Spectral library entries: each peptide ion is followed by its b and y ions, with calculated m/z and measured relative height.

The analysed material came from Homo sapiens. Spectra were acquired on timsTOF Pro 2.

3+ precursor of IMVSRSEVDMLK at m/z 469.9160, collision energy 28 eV
260.197	35% [y2],
391.237	29% [y3],
489.258	82% [y8++],
506.264	29% [y4],
532.774	30% [y9++],
582.308	100% [y10++],
605.333	32% [y5],
647.828	62% [y11++],
803.408	25% [b7],
1017.503	29% [b9],
1064.541	25% [y9],
1148.544	14% [b10],
1163.609	51% [y10]

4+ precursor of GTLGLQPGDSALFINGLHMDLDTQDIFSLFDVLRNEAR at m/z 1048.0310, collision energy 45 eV
246.156	29% [y2],
329.182	14% [b4],
429.251	100% [y7++],
442.266	46% [b5],
570.325	73% [b6],
1110.579	46% [b12],
1134.069	47% [y19++],
1268.118	51% [y21++],
1353.171	33% [y23++],
1410.193	41% [y24++],
1466.735	54% [y25++],
1540.269	13% [y26++]

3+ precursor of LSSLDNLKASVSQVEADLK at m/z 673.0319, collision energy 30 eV
260.197	33% [y2],
375.224	93% [y3],
446.261	57% [y4],
515.282	35% [b10++],
575.304	69% [y5],
630.309	58% [b6],
637.851	36% [y12++],
674.372	89% [y6],
694.393	83% [y13++],
743.393	14% [b7],
751.415	61% [y14++],
802.430	32% [y7],
808.928	32% [y15++],
865.470	76% [y16++],
889.463	67% [y8],
908.986	65% [y17++],
942.525	60% [b9],
952.502	100% [y18++],
988.531	49% [y9],
1075.563	28% [y10],
1128.626	14% [b11],
1146.600	14% [y11],
1274.695	40% [y12]

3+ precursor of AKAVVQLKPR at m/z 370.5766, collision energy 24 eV
271.176	7% [b3],
272.172	47% [y2],
370.245	32% [b4],
370.742	28% [y6++],
400.267	33% [y3],
420.277	16% [y7++],
455.795	34% [y8++],
469.313	18% [b5],
513.351	89% [y4],
597.372	22% [b6],
641.409	100% [y5],
740.478	51% [y6],
839.546	18% [y7]